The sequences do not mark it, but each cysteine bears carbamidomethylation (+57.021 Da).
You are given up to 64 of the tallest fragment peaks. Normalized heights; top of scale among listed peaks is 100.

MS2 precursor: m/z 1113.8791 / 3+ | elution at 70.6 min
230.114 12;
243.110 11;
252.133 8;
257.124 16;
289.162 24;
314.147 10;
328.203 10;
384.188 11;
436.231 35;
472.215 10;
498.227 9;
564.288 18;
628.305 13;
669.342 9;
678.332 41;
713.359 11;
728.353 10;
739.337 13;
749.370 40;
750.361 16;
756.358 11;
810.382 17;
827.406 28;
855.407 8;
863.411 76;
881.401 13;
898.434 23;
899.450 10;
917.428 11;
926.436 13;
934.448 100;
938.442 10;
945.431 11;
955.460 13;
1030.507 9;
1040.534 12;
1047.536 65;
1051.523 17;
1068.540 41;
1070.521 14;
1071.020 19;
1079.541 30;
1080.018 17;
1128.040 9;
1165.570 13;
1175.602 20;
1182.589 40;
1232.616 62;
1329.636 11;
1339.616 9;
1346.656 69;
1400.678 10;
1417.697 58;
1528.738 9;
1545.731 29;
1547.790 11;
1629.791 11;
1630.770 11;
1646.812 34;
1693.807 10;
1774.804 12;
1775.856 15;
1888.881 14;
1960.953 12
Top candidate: AQGVSANQAAGINPTANGATQANGQLANANQFNR
How sure: 99%
PTMs: none
Chemical formula: C136H219N49O50
Monoisotopic mass: 3338.6100 Da
Bonds covered: 23 of 33
Protein: Uncharacterized protein (RvY_14963-1, A0A1D1W1H0)
Taxon: Ramazzottius varieornatus
Order not shown by the fragments: A1-G3, V4-N7, P14-A16, N17-A19, N33-R34
Identified fragments: 934.448 = y8 | 863.411 = y7 | 1346.656 = y12 | 1047.536 = y9 | 1232.616 = y11 | 1417.697 = y13 | 1068.540 = b12 | 678.332 = y5 | 749.370 = y6 | 1182.589 = b13 | 436.231 = y3 | 1646.812 = y15 | 1545.731 = y14 | 827.406 = b9 | 289.162 = y2 | 898.434 = b10 | 1175.602 = y10 | 1071.020 = y21-NH3^2 | 564.288 = y4 | 1051.523 = b12-NH3 | 810.382 = b9-NH3 | 257.124 = b3 | 1888.881 = y18 | 1070.521 = y21-H2O^2 | 1165.570 = b13-NH3 | 739.337 = b8-NH3 | 955.460 = b11 | 881.401 = b10-NH3 | 628.305 = b7 | 230.114 = int(TQ) | 1329.636 = y12-NH3 | 917.428 = y8-NH3 | 243.110 = int(NQ) | 384.188 = int(NPTA) | 1629.791 = y15-NH3 | 756.358 = b8 | 1400.678 = y13-NH3 | 1693.807 = b19 | 314.147 = int(ANQ) | 938.442 = b11-NH3 | 1528.738 = y14-NH3 | 1030.507 = y9-NH3 | 1128.040 = y22-NH3^2

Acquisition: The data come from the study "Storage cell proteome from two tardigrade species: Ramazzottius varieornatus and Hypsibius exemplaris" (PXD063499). Organisms in this study: Ramazzottius varieornatus and Hypsibius exemplaris. The sample: material: storage cells; treatment: starved 48 h. The protein sample was treated with trypsin for digestion. Peptides were fragmented with HCD and the spectra were recorded on Orbitrap Exploris 480.